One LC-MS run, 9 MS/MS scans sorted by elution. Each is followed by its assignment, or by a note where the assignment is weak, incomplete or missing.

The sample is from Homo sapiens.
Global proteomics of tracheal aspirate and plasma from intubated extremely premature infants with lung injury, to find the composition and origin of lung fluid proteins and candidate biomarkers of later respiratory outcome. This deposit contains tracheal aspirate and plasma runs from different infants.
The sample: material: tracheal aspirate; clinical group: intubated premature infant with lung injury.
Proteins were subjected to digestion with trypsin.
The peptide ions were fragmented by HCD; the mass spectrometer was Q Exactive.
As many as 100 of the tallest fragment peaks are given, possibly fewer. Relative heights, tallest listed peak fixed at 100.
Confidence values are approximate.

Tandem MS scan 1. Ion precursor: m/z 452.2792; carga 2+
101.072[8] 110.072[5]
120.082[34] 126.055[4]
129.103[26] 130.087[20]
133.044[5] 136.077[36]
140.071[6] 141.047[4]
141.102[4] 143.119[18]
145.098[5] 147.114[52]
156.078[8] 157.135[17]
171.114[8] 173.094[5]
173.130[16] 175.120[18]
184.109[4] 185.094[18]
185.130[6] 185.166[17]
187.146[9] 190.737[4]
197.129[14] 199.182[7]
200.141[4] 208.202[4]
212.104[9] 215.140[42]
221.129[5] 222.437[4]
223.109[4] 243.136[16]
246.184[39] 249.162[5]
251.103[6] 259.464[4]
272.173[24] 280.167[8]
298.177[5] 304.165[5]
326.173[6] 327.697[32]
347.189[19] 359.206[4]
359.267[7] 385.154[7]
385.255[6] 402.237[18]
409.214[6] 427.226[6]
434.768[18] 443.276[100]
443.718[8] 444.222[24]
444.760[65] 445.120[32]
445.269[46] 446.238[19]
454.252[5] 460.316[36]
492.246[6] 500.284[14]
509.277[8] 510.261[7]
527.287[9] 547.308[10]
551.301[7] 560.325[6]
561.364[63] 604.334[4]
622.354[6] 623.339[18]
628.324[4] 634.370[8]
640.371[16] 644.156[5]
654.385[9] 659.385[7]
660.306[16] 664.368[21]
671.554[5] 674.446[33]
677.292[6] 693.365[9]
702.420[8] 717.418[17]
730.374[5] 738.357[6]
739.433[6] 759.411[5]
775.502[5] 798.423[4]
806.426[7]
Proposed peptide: QTLTTIVK [0.99]
Modified residues: none
Calculated monoisotopic mass: 902.5437 Da
Cleavages seen: 7 of 7
Termini: one end was not made by the enzyme
Fragment matches: 101.07: a1, 129.10: y1-H2O, 130.09: y1-NH3, 147.11: y1, 212.10: b2-H2O, 246.18: y2, 326.17: b3-NH3, 359.27: y3, 427.23: b4-NH3, 443.28: p-H2O++, 460.32: y4, 527.29: b5-H2O, 561.36: y5, 640.37: b6-H2O, 674.45: y6, 739.43: b7-H2O, 775.50: y7

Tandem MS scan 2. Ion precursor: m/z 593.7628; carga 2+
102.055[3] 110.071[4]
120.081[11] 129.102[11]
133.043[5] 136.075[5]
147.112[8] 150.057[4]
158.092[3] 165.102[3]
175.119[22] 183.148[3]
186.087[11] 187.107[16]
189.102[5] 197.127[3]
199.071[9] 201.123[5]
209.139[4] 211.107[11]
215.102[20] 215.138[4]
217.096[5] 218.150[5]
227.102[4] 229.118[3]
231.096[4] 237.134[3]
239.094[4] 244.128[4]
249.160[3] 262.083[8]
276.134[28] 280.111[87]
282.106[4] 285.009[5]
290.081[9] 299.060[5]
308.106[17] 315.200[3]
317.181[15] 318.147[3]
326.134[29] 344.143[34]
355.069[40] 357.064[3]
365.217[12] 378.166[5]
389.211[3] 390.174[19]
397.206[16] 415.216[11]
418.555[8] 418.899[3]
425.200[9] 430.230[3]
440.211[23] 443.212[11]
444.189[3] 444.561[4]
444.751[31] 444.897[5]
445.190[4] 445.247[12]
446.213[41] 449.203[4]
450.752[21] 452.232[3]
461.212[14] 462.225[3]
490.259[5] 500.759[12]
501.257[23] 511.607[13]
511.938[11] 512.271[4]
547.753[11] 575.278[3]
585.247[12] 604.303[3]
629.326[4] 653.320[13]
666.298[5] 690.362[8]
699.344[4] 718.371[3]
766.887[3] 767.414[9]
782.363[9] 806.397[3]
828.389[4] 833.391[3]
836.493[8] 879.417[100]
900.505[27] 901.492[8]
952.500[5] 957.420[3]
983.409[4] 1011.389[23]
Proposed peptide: C[Carbamidomethyl]FPEYTGANK [0.99]
Modified residues: carbamidomethylation on C1
Calculated monoisotopic mass: 1185.5125 Da
Cleavages seen: 6 of 9
Termini: one end was not made by the enzyme
Fragment matches: 102.06: E immonium, 120.08: F immonium, 129.10: y1-H2O, 133.04: a1, 136.08: Y immonium, 147.11: y1, 244.13: y2-NH3, 280.11: a2, 308.11: b2, 389.21: y4, 440.21: y8++, 490.26: y5, 585.25: p-NH3++, 653.32: y6, 782.36: y7, 879.42: y8

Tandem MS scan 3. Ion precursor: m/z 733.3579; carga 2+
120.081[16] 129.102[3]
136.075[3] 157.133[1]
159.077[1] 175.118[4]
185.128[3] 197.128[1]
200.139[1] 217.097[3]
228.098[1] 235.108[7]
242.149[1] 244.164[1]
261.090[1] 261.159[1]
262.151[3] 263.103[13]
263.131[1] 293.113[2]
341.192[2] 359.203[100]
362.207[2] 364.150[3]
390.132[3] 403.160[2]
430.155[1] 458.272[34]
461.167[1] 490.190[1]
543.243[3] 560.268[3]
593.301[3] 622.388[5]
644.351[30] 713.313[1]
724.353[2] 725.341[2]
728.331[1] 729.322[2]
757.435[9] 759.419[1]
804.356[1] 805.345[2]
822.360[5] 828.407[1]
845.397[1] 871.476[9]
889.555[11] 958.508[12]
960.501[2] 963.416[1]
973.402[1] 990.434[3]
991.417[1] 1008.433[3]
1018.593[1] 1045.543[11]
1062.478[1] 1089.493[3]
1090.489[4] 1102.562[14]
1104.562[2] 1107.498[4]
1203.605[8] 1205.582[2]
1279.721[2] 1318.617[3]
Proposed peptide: FDTGSSNLWVPSR [0.99]
Modified residues: none
Calculated monoisotopic mass: 1464.6997 Da
Cleavages seen: 11 of 12
Termini: one end was not made by the enzyme
Fragment matches: 120.08: F immonium, 159.08: internal TG, 175.12: y1, 197.13: internal VP, 235.11: a2, 262.15: y2, 263.10: b2, 341.19: y3-H2O, 359.20: y3, 364.15: b3, 403.16: b4-H2O, 458.27: y4, 490.19: b5-H2O, 593.30: y11-H2O++, 644.35: y5, 724.35: p-H2O++, 757.44: y6, 804.36: b8-H2O, 822.36: b8, 871.48: y7, 958.51: y8, 990.43: b9-H2O, 991.42: b9-NH3, 1008.43: b9, 1045.54: y9, 1089.49: b10-H2O, 1090.49: b10-NH3, 1102.56: y10, 1203.61: y11

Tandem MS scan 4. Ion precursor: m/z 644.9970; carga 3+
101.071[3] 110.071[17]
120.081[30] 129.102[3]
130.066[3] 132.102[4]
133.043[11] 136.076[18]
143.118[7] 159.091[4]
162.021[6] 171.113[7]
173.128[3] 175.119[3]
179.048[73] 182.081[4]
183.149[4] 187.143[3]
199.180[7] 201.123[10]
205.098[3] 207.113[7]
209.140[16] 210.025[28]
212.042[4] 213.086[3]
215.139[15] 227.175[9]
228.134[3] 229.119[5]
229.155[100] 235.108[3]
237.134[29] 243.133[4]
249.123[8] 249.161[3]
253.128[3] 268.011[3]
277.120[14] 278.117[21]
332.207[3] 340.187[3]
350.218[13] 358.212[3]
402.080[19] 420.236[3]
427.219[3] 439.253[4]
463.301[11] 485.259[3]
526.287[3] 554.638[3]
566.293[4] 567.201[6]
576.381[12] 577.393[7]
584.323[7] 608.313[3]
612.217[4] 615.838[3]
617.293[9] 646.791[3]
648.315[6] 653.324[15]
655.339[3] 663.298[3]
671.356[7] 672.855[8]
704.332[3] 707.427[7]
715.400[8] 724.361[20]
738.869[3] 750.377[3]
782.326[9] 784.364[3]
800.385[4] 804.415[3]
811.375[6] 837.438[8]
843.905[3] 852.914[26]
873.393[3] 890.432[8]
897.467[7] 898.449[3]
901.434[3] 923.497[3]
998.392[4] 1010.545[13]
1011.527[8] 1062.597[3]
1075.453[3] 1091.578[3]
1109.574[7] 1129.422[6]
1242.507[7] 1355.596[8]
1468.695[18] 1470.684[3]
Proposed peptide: HVIILMTDGLHNMGGDPI [0.99]
Modified residues: none
Calculated monoisotopic mass: 1931.9597 Da
Cleavages seen: 11 of 17
Termini: one end was not made by the enzyme
Fragment matches: 110.07: H immonium, 132.10: y1, 209.14: a2, 229.16: y2, 237.13: b2, 332.21: b3-H2O, 350.22: b3, 358.21: internal ILM, 463.30: b4, 576.38: b5, 615.84: b11++, 672.86: b12++, 707.43: b6, 843.91: b16-H2O++, 852.91: b16++, 898.45: y17++, 901.43: b17++, 923.50: b8, 1470.68: y14

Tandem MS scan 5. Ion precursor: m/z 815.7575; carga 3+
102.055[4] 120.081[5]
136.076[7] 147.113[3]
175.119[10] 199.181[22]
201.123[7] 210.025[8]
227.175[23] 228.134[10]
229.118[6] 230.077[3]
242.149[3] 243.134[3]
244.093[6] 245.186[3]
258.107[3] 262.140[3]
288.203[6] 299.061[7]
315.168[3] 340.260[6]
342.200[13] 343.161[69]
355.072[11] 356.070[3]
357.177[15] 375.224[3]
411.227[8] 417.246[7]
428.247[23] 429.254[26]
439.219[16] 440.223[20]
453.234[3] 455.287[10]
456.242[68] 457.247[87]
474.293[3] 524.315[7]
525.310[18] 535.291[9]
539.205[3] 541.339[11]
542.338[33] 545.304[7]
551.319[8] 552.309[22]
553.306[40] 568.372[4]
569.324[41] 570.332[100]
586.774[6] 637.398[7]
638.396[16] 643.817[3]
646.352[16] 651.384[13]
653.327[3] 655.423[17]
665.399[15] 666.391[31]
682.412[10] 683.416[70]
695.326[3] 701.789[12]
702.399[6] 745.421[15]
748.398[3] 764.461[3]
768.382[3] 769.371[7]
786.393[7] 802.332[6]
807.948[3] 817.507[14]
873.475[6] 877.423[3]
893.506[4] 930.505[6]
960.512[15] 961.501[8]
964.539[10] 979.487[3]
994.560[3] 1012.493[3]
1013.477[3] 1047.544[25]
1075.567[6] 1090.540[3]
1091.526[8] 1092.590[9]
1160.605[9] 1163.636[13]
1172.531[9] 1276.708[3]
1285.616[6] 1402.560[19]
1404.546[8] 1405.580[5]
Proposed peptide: QTLSEQVQEELLSSQVTQELR [0.90]
Modified residues: none
Calculated monoisotopic mass: 2444.2395 Da
Cleavages seen: 12 of 20
Termini: one end was not made by the enzyme
Fragment matches: 102.06: E immonium, 175.12: y1, 288.20: y2, 315.17: y5-NH3++, 417.25: y3, 545.30: y4, 646.35: y5, 745.42: y6, 768.38: b7-H2O, 769.37: b7-NH3, 786.39: b7, 873.48: y7, 960.51: y8, 1047.54: y9, 1172.53: b10, 1285.62: b11

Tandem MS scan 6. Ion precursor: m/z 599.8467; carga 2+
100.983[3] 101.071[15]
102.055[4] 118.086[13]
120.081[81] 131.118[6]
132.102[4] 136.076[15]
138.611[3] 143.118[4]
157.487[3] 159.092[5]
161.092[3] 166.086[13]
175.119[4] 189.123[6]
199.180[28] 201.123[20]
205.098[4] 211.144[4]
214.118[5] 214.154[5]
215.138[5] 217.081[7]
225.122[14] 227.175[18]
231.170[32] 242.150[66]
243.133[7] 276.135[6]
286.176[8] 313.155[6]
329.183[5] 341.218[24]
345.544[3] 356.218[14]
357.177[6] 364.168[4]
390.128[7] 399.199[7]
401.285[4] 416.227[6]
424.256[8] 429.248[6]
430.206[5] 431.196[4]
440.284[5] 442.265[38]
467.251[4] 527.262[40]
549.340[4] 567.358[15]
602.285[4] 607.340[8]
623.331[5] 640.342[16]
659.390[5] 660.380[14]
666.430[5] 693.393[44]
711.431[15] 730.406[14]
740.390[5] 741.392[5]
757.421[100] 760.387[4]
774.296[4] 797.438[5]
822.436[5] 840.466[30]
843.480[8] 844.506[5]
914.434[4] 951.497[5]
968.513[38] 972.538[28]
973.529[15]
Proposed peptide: IQVTPPGFQLV [0.99]
Modified residues: none
Calculated monoisotopic mass: 1197.6758 Da
Cleavages seen: 8 of 10
Termini: one end was not made by the enzyme
Fragment matches: 101.07: Q immonium, 118.09: y1, 120.08: F immonium, 201.12: internal VT, 205.10: internal GF, 214.15: a2, 225.12: b2-NH3, 231.17: y2, 242.15: b2, 276.14: internal FQ, 329.18: internal QVT, 341.22: b3, 399.20: internal PPGF, 424.26: b4-H2O, 430.21: internal PGFQ, 442.27: b4, 527.26: internal PPGFQ, 640.34: internal PPGFQL, 660.38: y6, 693.39: b7, 740.39: y7-NH3, 757.42: y7, 840.47: b8, 951.50: b9-NH3, 968.51: b9

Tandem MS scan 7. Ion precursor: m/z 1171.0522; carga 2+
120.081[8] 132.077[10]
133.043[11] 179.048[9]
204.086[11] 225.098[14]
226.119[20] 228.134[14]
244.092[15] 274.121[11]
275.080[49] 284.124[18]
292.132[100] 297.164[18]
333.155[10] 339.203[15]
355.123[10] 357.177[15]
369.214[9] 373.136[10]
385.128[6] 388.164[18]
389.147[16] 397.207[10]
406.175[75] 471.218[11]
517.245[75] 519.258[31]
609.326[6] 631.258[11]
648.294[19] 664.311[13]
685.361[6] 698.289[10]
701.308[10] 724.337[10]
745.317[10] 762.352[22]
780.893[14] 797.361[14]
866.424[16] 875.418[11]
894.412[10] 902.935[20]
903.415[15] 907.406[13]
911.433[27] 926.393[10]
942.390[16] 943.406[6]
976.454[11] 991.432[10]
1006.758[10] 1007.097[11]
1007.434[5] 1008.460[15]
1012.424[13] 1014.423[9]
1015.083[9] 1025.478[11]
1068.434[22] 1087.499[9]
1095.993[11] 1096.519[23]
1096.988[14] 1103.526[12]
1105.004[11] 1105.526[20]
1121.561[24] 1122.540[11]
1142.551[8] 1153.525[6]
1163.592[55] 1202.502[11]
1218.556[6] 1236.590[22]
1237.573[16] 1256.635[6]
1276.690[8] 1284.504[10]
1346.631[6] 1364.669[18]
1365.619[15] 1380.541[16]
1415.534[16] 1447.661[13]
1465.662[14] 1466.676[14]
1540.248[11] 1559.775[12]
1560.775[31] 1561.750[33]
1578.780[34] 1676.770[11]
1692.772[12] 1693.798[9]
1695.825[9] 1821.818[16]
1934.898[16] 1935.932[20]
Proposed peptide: EENVGLHQTLDQ[Deamidated]TLNELNC[Carbamidomethyl]I [0.80]; EENVGLHQ[Deamidated]TLDQTLNELNC[Carbamidomethyl]I [0.10]
Same sequence; the site is what is uncertain.
Fragment matches (best match): 133.04: C(cam) immonium, 274.12: y2-H2O, 292.13: y2, 355.12: b3-H2O, 357.18: internal LNE, 373.14: b3, 388.16: y3-H2O, 389.15: y3-NH3, 406.18: y3, 471.22: internal NELN, 519.26: y4, 648.29: y5, 745.32: y6-NH3, 762.35: y6, 875.42: y7, 902.94: b16-H2O++, 903.42: b16-NH3++, 991.43: b9-NH3, 1008.46: b9, 1025.48: b18++, 1087.50: y9-H2O, 1096.52: b19-H2O++, 1096.99: b19-NH3++, 1105.53: y9, 1121.56: b10, 1218.56: b11-H2O, 1236.59: b11, 1365.62: b12, 1466.68: b13, 1561.75: b14-H2O, 1676.77: b15-NH3, 1693.80: b15, 1935.93: b17

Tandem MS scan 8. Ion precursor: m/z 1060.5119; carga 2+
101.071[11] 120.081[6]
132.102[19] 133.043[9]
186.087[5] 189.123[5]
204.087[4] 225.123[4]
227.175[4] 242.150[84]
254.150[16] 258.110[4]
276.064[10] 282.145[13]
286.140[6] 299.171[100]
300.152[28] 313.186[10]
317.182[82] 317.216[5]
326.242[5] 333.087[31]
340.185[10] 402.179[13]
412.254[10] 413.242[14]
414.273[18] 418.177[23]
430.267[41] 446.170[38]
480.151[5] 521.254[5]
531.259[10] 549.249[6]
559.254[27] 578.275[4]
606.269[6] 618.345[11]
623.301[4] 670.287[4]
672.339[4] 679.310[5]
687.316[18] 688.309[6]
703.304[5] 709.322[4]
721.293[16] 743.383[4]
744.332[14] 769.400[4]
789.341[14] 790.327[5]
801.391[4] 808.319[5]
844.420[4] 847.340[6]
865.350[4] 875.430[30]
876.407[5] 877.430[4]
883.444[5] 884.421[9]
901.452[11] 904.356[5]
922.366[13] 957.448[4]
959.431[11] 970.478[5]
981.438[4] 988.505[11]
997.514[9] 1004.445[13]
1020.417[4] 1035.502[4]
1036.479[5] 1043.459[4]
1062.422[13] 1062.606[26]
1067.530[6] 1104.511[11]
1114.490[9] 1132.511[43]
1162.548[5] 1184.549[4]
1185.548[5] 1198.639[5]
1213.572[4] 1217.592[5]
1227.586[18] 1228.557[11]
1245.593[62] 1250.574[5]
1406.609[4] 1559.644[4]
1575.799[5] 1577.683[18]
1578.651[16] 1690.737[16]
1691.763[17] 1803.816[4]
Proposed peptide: AGIC[Carbamidomethyl]FGDSGGPLIC[Carbamidomethyl]DGIIQGI [0.99]
Modified residues: carbamidomethylation on C4 and carbamidomethylation on C14
Calculated monoisotopic mass: 2119.0078 Da
Cleavages seen: 15 of 20
Termini: one end was not made by the enzyme
Fragment matches: 101.07: a2, 120.08: F immonium, 132.10: y1, 133.04: C(cam) immonium, 186.09: internal QG, 189.12: y2, 227.18: internal LI, 242.15: b3, 276.06: internal C[Carbamidomethyl]D, 286.14: internal DGI, 299.17: y3-H2O, 300.15: y3-NH3, 317.18: y3, 333.09: internal C[Carbamidomethyl]DG, 402.18: b4, 412.25: y4-H2O, 413.24: y4-NH3, 430.27: y4, 446.17: internal IC[Carbamidomethyl]DG, 480.15: internal C[Carbamidomethyl]FGD, 521.25: a5, 549.25: b5, 578.28: a6, 606.27: b6, 721.29: b7, 790.33: b8-H2O, 808.32: b8, 847.34: b9-H2O, 865.35: b9, 875.43: y8, 904.36: b10-H2O, 922.37: b10, 988.51: y9, 1104.51: a12, 1114.49: b12-H2O, 1132.51: b12, 1198.64: y11, 1217.59: a13, 1227.59: b13-H2O, 1245.59: b13, 1559.64: b16-H2O, 1577.68: b16, 1690.74: b17, 1803.82: b18

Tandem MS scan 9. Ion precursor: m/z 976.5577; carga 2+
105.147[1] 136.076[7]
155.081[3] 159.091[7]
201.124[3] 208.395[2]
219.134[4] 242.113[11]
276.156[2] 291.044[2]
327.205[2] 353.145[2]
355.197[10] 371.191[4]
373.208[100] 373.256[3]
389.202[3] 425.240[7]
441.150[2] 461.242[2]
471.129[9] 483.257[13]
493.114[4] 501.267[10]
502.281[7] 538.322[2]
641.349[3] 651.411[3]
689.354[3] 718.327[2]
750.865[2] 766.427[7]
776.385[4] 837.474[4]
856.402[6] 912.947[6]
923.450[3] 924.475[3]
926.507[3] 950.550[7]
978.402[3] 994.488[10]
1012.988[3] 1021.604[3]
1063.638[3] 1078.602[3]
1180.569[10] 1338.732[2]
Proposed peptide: ISTSLPVLDLIDAIQPGSI [0.99]
Modified residues: none
Calculated monoisotopic mass: 1951.0878 Da
Cleavages seen: 9 of 18
Termini: one end was not made by the enzyme
Fragment matches: 155.08: internal PG, 201.12: b2, 219.13: y2, 242.11: internal PGS, 276.16: y3, 355.20: y4-H2O, 371.19: b4-H2O, 373.21: y4, 389.20: b4, 425.24: internal PVLD, 483.26: y5-H2O, 501.27: y5, 502.28: b5, 538.32: internal PVLDL, 651.41: internal PVLDLI, 926.51: b9, 1021.60: b10-H2O, 1338.73: b13